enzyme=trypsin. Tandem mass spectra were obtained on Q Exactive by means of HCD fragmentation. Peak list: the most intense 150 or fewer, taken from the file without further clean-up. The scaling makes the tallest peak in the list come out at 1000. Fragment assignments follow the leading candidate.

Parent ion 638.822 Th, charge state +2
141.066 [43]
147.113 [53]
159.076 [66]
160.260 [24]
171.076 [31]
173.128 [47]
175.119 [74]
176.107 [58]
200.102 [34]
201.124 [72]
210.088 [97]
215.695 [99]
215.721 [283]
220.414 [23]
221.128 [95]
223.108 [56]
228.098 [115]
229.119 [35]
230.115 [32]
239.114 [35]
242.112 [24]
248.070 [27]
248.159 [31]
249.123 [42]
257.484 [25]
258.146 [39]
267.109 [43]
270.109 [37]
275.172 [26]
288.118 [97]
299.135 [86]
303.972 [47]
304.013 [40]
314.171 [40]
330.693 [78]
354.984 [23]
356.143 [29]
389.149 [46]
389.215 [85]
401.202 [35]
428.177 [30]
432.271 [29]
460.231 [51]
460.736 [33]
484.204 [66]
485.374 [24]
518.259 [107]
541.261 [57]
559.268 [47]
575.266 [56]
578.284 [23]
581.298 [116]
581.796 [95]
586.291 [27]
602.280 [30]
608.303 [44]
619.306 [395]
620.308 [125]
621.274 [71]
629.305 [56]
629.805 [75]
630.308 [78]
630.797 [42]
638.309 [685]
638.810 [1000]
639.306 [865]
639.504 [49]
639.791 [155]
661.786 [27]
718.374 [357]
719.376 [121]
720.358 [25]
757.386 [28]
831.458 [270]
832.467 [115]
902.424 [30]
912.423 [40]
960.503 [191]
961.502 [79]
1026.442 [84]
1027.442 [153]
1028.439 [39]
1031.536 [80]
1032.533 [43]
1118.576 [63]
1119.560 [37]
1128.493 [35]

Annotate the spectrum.
147.113 (y1); 275.172 (y2); 389.215 (y3); 518.259 (y4); 619.306 (y5); 718.374 (y6); 831.458 (y7); 960.503 (y8); 1031.536 (y9); 1118.576 (y10); 159.076 (b2); 559.268 (b6); 258.146 (y2-NH3); 602.280 (y5-NH3); 141.066 (b2-H2O); 228.098 (b3-H2O); 299.135 (b4-H2O); 428.177 (b5-H2O); 541.261 (b6-H2O); 630.308 (p-NH3++); 173.128 (int(VT-CO)); 201.124 (int(VT)); 270.109 (int(SAE-H2O)); 288.118 (int(SAE)); 314.171 (int(AEL)); 401.202 (int(SAEL)); 620.308 (y5 13C); 719.376 (y6 13C); 832.467 (y7 13C); 961.502 (y8 13C); 1032.533 (y9 13C)

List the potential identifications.
- GTSAELVTENQK 0.99

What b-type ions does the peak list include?
b2 and b6.

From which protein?
Cell cycle progression 1 (CCPG1, A0ABI0NTR9), residues 377 to 388.

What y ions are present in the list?
y1, y2, y3, y4, y5, y6, y7, y8, y9 and y10.

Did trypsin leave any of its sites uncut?
No, none.